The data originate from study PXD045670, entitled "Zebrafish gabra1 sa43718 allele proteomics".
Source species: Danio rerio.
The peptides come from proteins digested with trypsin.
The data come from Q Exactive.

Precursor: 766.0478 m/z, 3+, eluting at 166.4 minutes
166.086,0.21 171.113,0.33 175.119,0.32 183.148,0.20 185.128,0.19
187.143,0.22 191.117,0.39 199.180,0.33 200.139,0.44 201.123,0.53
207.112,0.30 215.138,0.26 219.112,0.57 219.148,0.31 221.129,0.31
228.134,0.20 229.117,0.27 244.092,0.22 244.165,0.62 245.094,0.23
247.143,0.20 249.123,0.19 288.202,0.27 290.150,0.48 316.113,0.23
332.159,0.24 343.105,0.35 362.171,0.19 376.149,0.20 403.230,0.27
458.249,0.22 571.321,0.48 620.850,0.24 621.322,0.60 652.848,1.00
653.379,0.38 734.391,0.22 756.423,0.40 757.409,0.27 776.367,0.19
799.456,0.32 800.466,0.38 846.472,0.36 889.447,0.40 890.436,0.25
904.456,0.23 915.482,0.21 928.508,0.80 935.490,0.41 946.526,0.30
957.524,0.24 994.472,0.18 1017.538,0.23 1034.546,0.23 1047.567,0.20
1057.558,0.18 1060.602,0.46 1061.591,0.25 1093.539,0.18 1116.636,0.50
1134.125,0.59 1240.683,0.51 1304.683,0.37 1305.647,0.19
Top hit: unknown
Measured neutral mass: 2295.122 Da